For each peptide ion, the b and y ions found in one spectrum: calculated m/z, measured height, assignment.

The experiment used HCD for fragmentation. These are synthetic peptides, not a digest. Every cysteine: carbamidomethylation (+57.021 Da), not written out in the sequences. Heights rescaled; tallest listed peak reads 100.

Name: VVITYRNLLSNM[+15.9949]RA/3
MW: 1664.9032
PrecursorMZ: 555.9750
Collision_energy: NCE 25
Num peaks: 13
199.144 19 b2
312.228 1 b3
480.287 2 b8(2+)
507.234 1 y4
594.266 9 y5
627.325 7 y10(2+)
677.848 32 y11(2+)
707.350 2 y6
710.884 2 b12(2+)
734.390 100 y12(2+)
783.925 10 y13(2+)
846.483 2 b7
959.567 2 b8

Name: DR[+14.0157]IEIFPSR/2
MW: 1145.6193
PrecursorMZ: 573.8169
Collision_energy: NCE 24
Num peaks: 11
175.119 6 y1
359.204 2 y3
506.272 3 y4
516.303 100 y8(2+)
528.278 5 b4
619.356 6 y5
641.362 2 b5
748.399 2 y6
788.430 7 b6
861.483 5 y7
972.515 5 b8

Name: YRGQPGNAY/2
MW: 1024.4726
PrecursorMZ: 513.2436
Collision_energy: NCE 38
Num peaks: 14
182.081 82 y1
253.118 24 y2
301.656 4 b5(2+)
320.172 12 b2
330.167 14 b6(2+)
377.193 16 b3
387.188 17 b7(2+)
422.707 26 b8(2+)
505.252 100 b4
521.235 9 y5
602.305 2 b5
659.326 25 b6
773.369 55 b7
844.406 12 b8

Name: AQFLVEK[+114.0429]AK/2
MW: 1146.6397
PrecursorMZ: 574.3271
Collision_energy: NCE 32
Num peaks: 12
147.113 6 y1
200.103 85 b2
218.150 6 y2
344.703 1 y5(2+)
347.171 32 b3
401.245 1 y6(2+)
460.288 20 y3
474.779 2 y7(2+)
589.330 40 y4
688.399 68 y5
801.483 53 y6
948.551 100 y7